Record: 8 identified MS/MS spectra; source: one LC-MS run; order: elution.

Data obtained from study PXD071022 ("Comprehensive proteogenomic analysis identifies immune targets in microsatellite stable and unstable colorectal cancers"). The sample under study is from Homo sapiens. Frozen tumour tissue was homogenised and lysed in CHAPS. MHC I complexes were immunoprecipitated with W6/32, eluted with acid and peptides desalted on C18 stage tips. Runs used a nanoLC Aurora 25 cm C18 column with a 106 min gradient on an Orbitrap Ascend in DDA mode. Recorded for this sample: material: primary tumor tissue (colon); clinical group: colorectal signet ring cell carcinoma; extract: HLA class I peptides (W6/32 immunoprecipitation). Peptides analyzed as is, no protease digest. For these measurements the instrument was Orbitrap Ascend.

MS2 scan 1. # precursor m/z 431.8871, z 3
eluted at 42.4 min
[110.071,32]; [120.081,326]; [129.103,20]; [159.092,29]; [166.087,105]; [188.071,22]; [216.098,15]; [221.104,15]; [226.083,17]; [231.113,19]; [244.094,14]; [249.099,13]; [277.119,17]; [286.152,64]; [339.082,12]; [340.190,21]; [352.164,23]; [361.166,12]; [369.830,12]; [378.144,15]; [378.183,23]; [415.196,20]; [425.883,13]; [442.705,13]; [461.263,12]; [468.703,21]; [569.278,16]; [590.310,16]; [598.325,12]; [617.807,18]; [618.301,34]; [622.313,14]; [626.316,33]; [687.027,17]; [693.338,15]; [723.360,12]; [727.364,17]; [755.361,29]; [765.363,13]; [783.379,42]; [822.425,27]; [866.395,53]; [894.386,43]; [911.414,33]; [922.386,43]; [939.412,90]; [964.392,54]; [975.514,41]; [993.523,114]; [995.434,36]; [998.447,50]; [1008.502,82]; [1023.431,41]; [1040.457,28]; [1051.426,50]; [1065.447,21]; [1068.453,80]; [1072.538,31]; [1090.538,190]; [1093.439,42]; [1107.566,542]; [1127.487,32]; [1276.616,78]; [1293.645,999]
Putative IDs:
1. REERTFRNW, secure, 99%
Calculated monoisotopic mass: 1292.6374 Da
Share of listed intensity explained: 41%
Assigned peaks:
[110.071,32] ?; [120.081,326] F immonium; [129.103,20] ?; [159.092,29] W immonium; [166.087,105] ?; [188.071,22] ?; [216.098,15] ?; [221.104,15] ?; [226.083,17] ?; [231.113,19] ?; [244.094,14] ?; [249.099,13] ?; [277.119,17] ?; [286.152,64] b2; [339.082,12] ?; [340.190,21] ?; [352.164,23] ?; [361.166,12] ?; [369.830,12] ?; [378.144,15] ?; [378.183,23] ?; [415.196,20] b3; [425.883,13] precursor-H2O^3; [442.705,13] ?; [461.263,12] ?; [468.703,21] ?; [569.278,16] y8^2; [590.310,16] ?; [598.325,12] ?; [617.807,18] ?; [618.301,34] ?; [622.313,14] y4; [626.316,33] ?; [687.027,17] ?; [693.338,15] ?; [723.360,12] y5; [727.364,17] ?; [755.361,29] ?; [765.363,13] ?; [783.379,42] ?; [822.425,27] ?; [866.395,53] ?; [894.386,43] ?; [911.414,33] ?; [922.386,43] ?; [939.412,90] ?; [964.392,54] ?; [975.514,41] b7; [993.523,114] ?; [995.434,36] ?; [998.447,50] ?; [1008.502,82] y7; [1023.431,41] ?; [1040.457,28] ?; [1051.426,50] ?; [1065.447,21] ?; [1068.453,80] ?; [1072.538,31] b8-NH3; [1090.538,190] ?; [1093.439,42] ?; [1107.566,542] ?; [1127.487,32] ?; [1276.616,78] ?; [1293.645,999] precursor

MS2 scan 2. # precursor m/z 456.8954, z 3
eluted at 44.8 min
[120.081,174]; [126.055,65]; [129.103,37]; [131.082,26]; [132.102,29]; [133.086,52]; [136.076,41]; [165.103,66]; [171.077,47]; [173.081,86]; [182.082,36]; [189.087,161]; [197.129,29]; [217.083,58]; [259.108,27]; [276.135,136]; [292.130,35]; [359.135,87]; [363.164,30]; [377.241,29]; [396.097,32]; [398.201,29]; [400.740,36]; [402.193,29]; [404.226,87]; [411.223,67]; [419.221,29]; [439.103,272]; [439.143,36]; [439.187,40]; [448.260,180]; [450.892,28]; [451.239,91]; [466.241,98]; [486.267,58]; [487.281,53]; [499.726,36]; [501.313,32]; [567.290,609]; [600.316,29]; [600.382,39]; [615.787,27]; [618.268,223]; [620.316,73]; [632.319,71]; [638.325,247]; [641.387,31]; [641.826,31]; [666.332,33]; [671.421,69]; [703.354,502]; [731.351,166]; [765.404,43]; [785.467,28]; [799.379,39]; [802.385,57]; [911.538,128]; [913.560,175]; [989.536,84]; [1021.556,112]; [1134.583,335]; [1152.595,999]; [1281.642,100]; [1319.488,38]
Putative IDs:
1. SEMRNLATQRY, secure, 99%
Calculated monoisotopic mass: 1367.6616 Da
Share of listed intensity explained: 58%
Source protein: WASH complex subunit 4 (WASHC4, Q2M389)
Assigned peaks:
[120.081,174] ?; [126.055,65] ?; [129.103,37] ?; [131.082,26] ?; [132.102,29] ?; [133.086,52] ?; [136.076,41] Y immonium; [165.103,66] ?; [171.077,47] ?; [173.081,86] ?; [182.082,36] y1; [189.087,161] a2; [197.129,29] ?; [217.083,58] b2; [259.108,27] ?; [276.135,136] ?; [292.130,35] ?; [359.135,87] ?; [363.164,30] ?; [377.241,29] ?; [396.097,32] ?; [398.201,29] ?; [400.740,36] ?; [402.193,29] MRN internal; [404.226,87] ?; [411.223,67] ?; [419.221,29] ?; [439.103,272] ?; [439.143,36] ?; [439.187,40] ?; [448.260,180] ?; [450.892,28] precursor-H2O^3; [451.239,91] ?; [466.241,98] y3; [486.267,58] ?; [487.281,53] ?; [499.726,36] ?; [501.313,32] ?; [567.290,609] y4; [600.316,29] ?; [600.382,39] ?; [615.787,27] ?; [618.268,223] b5; [620.316,73] y5-H2O; [632.319,71] y10-H2O^2; [638.325,247] y5; [641.387,31] ?; [641.826,31] ?; [666.332,33] ?; [671.421,69] ?; [703.354,502] a6; [731.351,166] b6; [765.404,43] ?; [785.467,28] ?; [799.379,39] ?; [802.385,57] b7; [911.538,128] ?; [913.560,175] ?; [989.536,84] ?; [1021.556,112] y8; [1134.583,335] y9-H2O; [1152.595,999] y9; [1281.642,100] y10; [1319.488,38] ?

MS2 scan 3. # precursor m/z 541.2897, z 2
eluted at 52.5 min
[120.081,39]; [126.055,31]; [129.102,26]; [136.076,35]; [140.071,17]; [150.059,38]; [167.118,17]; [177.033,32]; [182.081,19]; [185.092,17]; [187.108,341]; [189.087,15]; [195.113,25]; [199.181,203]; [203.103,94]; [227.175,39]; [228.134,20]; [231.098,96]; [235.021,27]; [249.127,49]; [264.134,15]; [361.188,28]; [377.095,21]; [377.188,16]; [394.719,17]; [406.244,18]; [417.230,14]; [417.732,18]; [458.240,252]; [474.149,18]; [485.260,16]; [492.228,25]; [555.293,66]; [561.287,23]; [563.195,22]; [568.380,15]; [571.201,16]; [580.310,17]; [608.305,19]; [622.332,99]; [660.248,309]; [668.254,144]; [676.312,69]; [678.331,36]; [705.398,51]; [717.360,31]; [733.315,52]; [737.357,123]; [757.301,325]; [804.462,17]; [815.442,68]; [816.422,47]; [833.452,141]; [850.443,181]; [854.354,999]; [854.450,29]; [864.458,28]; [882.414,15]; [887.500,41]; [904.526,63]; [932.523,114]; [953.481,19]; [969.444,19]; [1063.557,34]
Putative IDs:
1. KSKDFVQVM, probable, 90%
Calculated monoisotopic mass: 1080.5638 Da
Share of listed intensity explained: 14%
Source protein: DNA-dependent protein kinase catalytic subunit (PRKDC, P78527)
Assigned peaks:
[120.081,39] F immonium; [126.055,31] ?; [129.102,26] ?; [136.076,35] ?; [140.071,17] ?; [150.059,38] y1; [167.118,17] ?; [177.033,32] ?; [182.081,19] ?; [185.092,17] ?; [187.108,341] ?; [189.087,15] ?; [195.113,25] ?; [199.181,203] ?; [203.103,94] ?; [227.175,39] ?; [228.134,20] ?; [231.098,96] ?; [235.021,27] ?; [249.127,49] y2; [264.134,15] ?; [361.188,28] ?; [377.095,21] ?; [377.188,16] y3; [394.719,17] ?; [406.244,18] ?; [417.230,14] b7^2; [417.732,18] ?; [458.240,252] ?; [474.149,18] ?; [485.260,16] ?; [492.228,25] ?; [555.293,66] ?; [561.287,23] ?; [563.195,22] ?; [568.380,15] ?; [571.201,16] ?; [580.310,17] ?; [608.305,19] ?; [622.332,99] ?; [660.248,309] ?; [668.254,144] ?; [676.312,69] ?; [678.331,36] ?; [705.398,51] b6; [717.360,31] ?; [733.315,52] ?; [737.357,123] ?; [757.301,325] ?; [804.462,17] ?; [815.442,68] b7-H2O; [816.422,47] b7-NH3; [833.452,141] b7; [850.443,181] ?; [854.354,999] ?; [854.450,29] ?; [864.458,28] ?; [882.414,15] ?; [887.500,41] ?; [904.526,63] a8; [932.523,114] b8; [953.481,19] y8; [969.444,19] ?; [1063.557,34] ?

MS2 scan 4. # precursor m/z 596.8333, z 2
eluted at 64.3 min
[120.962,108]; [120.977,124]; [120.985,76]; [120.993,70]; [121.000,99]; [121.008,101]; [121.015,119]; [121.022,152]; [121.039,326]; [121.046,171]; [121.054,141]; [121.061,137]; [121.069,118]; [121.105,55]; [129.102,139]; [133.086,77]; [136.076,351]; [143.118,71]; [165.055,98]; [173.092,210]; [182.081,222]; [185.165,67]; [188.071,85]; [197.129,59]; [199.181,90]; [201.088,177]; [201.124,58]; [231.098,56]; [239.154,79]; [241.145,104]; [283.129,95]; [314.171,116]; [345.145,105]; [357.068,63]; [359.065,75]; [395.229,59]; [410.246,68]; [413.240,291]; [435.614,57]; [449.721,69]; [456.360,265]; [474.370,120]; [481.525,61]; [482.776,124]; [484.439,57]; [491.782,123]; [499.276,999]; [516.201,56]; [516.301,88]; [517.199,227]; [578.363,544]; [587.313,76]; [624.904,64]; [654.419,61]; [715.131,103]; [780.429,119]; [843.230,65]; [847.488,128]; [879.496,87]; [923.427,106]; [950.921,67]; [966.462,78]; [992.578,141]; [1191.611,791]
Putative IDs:
1. AELVKLQQTY, secure, 99%
Calculated monoisotopic mass: 1191.6499 Da
Share of listed intensity explained: 21%
Source protein: Ras GTPase-activating-like protein IQGAP1 (IQGAP1, P46940)
Assigned peaks:
[120.962,108] ?; [120.977,124] ?; [120.985,76] ?; [120.993,70] ?; [121.000,99] ?; [121.008,101] ?; [121.015,119] ?; [121.022,152] ?; [121.039,326] ?; [121.046,171] ?; [121.054,141] ?; [121.061,137] ?; [121.069,118] ?; [121.105,55] ?; [129.102,139] ?; [133.086,77] ?; [136.076,351] Y immonium; [143.118,71] ?; [165.055,98] ?; [173.092,210] a2; [182.081,222] y1; [185.165,67] ?; [188.071,85] ?; [197.129,59] ?; [199.181,90] ?; [201.088,177] b2; [201.124,58] ?; [231.098,56] ?; [239.154,79] ?; [241.145,104] ?; [283.129,95] y2; [314.171,116] b3; [345.145,105] ?; [357.068,63] ?; [359.065,75] ?; [395.229,59] b4-H2O; [410.246,68] ?; [413.240,291] b4; [435.614,57] ?; [449.721,69] ?; [456.360,265] ?; [474.370,120] ?; [481.525,61] ?; [482.776,124] ?; [484.439,57] ?; [491.782,123] ?; [499.276,999] ?; [516.201,56] ?; [516.301,88] ?; [517.199,227] ?; [578.363,544] ?; [587.313,76] ?; [624.904,64] ?; [654.419,61] b6; [715.131,103] ?; [780.429,119] y6; [843.230,65] ?; [847.488,128] ?; [879.496,87] y7; [923.427,106] ?; [950.921,67] ?; [966.462,78] ?; [992.578,141] y8; [1191.611,791] ?

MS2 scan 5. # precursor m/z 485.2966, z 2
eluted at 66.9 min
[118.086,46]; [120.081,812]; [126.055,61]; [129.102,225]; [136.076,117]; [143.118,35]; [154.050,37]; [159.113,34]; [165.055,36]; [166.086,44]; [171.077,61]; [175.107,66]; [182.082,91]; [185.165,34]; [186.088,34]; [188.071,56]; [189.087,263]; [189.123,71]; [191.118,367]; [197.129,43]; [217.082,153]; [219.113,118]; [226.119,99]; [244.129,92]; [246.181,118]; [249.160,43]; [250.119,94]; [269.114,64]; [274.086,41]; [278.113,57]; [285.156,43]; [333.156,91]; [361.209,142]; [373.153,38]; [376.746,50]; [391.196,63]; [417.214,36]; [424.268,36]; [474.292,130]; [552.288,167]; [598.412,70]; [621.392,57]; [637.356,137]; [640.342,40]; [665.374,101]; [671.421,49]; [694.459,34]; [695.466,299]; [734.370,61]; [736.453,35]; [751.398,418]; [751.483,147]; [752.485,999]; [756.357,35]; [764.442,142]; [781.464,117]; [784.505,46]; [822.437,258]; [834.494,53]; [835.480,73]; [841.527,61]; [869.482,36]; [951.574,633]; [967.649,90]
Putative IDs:
1. QGLNRLVAV, probable, 90%
Calculated monoisotopic mass: 968.5767 Da
Share of listed intensity explained: 12%
Source protein: TBC1 domain family member 2B (TBC1D2B, Q9UPU7)
Assigned peaks:
[118.086,46] y1; [120.081,812] ?; [126.055,61] ?; [129.102,225] ?; [136.076,117] ?; [143.118,35] ?; [154.050,37] ?; [159.113,34] ?; [165.055,36] ?; [166.086,44] ?; [171.077,61] ?; [175.107,66] ?; [182.082,91] ?; [185.165,34] ?; [186.088,34] b2; [188.071,56] ?; [189.087,263] ?; [189.123,71] y2; [191.118,367] ?; [197.129,43] ?; [217.082,153] ?; [219.113,118] ?; [226.119,99] ?; [244.129,92] ?; [246.181,118] ?; [249.160,43] ?; [250.119,94] ?; [269.114,64] ?; [274.086,41] ?; [278.113,57] ?; [285.156,43] ?; [333.156,91] ?; [361.209,142] ?; [373.153,38] ?; [376.746,50] ?; [391.196,63] ?; [417.214,36] ?; [424.268,36] ?; [474.292,130] ?; [552.288,167] b5-NH3; [598.412,70] ?; [621.392,57] ?; [637.356,137] ?; [640.342,40] ?; [665.374,101] b6-NH3; [671.421,49] y6; [694.459,34] ?; [695.466,299] ?; [734.370,61] ?; [736.453,35] ?; [751.398,418] ?; [751.483,147] ?; [752.485,999] ?; [756.357,35] ?; [764.442,142] b7-NH3; [781.464,117] b7; [784.505,46] y7; [822.437,258] ?; [834.494,53] b8-H2O; [835.480,73] b8-NH3; [841.527,61] y8; [869.482,36] ?; [951.574,633] ?; [967.649,90] ?
Apparently also in the isolation window: FANYIDKV/2 at m/z 485.26, with b2 219.113, y2 246.181, b3 333.156, y3 361.209, y4 474.292, y5 637.356, y6 751.398, y7 822.437

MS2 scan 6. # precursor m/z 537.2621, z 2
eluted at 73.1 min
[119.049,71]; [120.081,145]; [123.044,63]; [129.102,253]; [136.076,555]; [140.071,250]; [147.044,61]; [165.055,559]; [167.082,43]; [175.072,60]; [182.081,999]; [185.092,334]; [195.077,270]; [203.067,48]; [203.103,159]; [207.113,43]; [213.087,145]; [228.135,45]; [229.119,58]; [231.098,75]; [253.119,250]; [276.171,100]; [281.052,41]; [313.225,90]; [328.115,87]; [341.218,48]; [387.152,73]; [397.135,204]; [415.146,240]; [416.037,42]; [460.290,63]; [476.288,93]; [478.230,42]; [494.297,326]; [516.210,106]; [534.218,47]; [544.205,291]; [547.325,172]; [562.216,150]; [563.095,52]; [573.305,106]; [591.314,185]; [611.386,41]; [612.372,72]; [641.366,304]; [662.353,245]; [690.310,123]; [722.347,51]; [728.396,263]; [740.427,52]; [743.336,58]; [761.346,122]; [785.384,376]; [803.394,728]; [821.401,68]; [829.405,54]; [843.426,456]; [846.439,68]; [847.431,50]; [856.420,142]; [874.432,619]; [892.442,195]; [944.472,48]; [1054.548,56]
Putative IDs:
1. ETDSFKLAY, secure, 99%
Calculated monoisotopic mass: 1072.5077 Da
Share of listed intensity explained: 57%
Source protein: Synergin gamma (SYNRG, Q9UMZ2)
Assigned peaks:
[119.049,71] ?; [120.081,145] F immonium; [123.044,63] ?; [129.102,253] ?; [136.076,555] Y immonium; [140.071,250] ?; [147.044,61] ?; [165.055,559] ?; [167.082,43] ?; [175.072,60] DS-CO internal; [182.081,999] y1; [185.092,334] ?; [195.077,270] ?; [203.067,48] DS internal; [203.103,159] a2; [207.113,43] ?; [213.087,145] b2-H2O; [228.135,45] ?; [229.119,58] ?; [231.098,75] b2; [253.119,250] y2; [276.171,100] FK internal; [281.052,41] ?; [313.225,90] KLA internal; [328.115,87] b3-H2O; [341.218,48] ?; [387.152,73] ?; [397.135,204] ?; [415.146,240] b4-H2O; [416.037,42] ?; [460.290,63] FKLA internal; [476.288,93] y4-H2O; [478.230,42] DSFK internal; [494.297,326] y4; [516.210,106] ?; [534.218,47] ?; [544.205,291] ?; [547.325,172] ?; [562.216,150] b5-H2O; [563.095,52] ?; [573.305,106] ?; [591.314,185] ?; [611.386,41] ?; [612.372,72] ?; [641.366,304] y5; [662.353,245] ?; [690.310,123] b6-H2O; [722.347,51] ?; [728.396,263] y6; [740.427,52] ?; [743.336,58] ?; [761.346,122] ?; [785.384,376] ?; [803.394,728] b7-H2O; [821.401,68] b7; [829.405,54] ?; [843.426,456] y7; [846.439,68] ?; [847.431,50] ?; [856.420,142] ?; [874.432,619] b8-H2O; [892.442,195] b8; [944.472,48] y8; [1054.548,56] ?

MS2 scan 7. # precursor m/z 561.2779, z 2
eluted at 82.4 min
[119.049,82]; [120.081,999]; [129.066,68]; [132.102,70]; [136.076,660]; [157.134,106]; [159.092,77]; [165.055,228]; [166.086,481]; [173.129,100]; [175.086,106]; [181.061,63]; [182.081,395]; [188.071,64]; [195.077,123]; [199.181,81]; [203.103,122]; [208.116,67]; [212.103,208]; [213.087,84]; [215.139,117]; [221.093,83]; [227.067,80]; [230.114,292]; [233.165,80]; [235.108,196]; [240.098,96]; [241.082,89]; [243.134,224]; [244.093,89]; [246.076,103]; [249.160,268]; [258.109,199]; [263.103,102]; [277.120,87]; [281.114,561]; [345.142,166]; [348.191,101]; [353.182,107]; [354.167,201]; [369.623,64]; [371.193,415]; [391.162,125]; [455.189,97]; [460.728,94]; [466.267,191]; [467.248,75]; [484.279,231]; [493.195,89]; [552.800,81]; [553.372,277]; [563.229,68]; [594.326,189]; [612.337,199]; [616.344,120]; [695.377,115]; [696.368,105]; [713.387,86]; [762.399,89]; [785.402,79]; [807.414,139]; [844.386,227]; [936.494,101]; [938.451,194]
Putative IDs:
1. QELLQTQDF, secure, 99%
Calculated monoisotopic mass: 1120.5401 Da
Share of listed intensity explained: 52%
Source protein: EH domain-containing protein 1 (EHD1, Q9H4M9)
Assigned peaks:
[119.049,82] ?; [120.081,999] F immonium; [129.066,68] ?; [132.102,70] ?; [136.076,660] ?; [157.134,106] ?; [159.092,77] ?; [165.055,228] ?; [166.086,481] y1; [173.129,100] ?; [175.086,106] ?; [181.061,63] ?; [182.081,395] ?; [188.071,64] ?; [195.077,123] ?; [199.181,81] ?; [203.103,122] ?; [208.116,67] ?; [212.103,208] ?; [213.087,84] ?; [215.139,117] EL-CO internal; [221.093,83] ?; [227.067,80] ?; [230.114,292] a2; [233.165,80] ?; [235.108,196] ?; [240.098,96] b2-H2O; [241.082,89] b2-NH3; [243.134,224] EL internal; [244.093,89] QD internal; [246.076,103] ?; [249.160,268] ?; [258.109,199] b2; [263.103,102] y2-H2O; [277.120,87] ?; [281.114,561] y2; [345.142,166] TQD internal; [348.191,101] ?; [353.182,107] b3-H2O; [354.167,201] b3-NH3; [369.623,64] ?; [371.193,415] b3; [391.162,125] y3-H2O; [455.189,97] ?; [460.728,94] ?; [466.267,191] b4-H2O; [467.248,75] b4-NH3; [484.279,231] b4; [493.195,89] y4-NH3; [552.800,81] ?; [553.372,277] ?; [563.229,68] ?; [594.326,189] b5-H2O; [612.337,199] b5; [616.344,120] ?; [695.377,115] b6-H2O; [696.368,105] ?; [713.387,86] b6; [762.399,89] ?; [785.402,79] ?; [807.414,139] ?; [844.386,227] ?; [936.494,101] ?; [938.451,194] b8-H2O

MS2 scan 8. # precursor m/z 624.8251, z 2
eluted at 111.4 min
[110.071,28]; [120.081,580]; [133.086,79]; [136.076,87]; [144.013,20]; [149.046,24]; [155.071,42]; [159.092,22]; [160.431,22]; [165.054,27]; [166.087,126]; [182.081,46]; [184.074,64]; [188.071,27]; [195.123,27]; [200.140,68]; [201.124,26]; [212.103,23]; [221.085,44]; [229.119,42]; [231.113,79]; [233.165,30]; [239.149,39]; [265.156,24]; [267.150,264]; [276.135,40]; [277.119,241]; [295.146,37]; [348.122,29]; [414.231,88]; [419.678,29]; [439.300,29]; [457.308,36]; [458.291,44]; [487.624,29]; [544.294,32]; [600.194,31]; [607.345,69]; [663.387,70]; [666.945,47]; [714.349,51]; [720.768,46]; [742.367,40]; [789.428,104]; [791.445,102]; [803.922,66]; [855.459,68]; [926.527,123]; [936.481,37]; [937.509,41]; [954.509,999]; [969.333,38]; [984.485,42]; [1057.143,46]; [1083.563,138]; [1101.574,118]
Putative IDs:
1. FFYQRLVEF, secure, 99%
Calculated monoisotopic mass: 1247.6339 Da
Share of listed intensity explained: 66%
Source protein: Nucleoside diphosphate kinase 6 (NME6, O75414)
Assigned peaks:
[110.071,28] ?; [120.081,580] F immonium; [133.086,79] ?; [136.076,87] Y immonium; [144.013,20] ?; [149.046,24] ?; [155.071,42] ?; [159.092,22] ?; [160.431,22] ?; [165.054,27] ?; [166.087,126] y1; [182.081,46] ?; [184.074,64] ?; [188.071,27] ?; [195.123,27] ?; [200.140,68] ?; [201.124,26] VE-CO internal; [212.103,23] ?; [221.085,44] ?; [229.119,42] VE internal; [231.113,79] ?; [233.165,30] ?; [239.149,39] ?; [265.156,24] ?; [267.150,264] a2; [276.135,40] ?; [277.119,241] y2-H2O; [295.146,37] b2; [348.122,29] ?; [414.231,88] ?; [419.678,29] ?; [439.300,29] ?; [457.308,36] ?; [458.291,44] ?; [487.624,29] ?; [544.294,32] ?; [600.194,31] ?; [607.345,69] ?; [663.387,70] y5; [666.945,47] ?; [714.349,51] ?; [720.768,46] ?; [742.367,40] b5; [789.428,104] ?; [791.445,102] y6; [803.922,66] ?; [855.459,68] b6; [926.527,123] a7; [936.481,37] y7-H2O; [937.509,41] b7-NH3; [954.509,999] b7; [969.333,38] ?; [984.485,42] ?; [1057.143,46] ?; [1083.563,138] b8; [1101.574,118] y8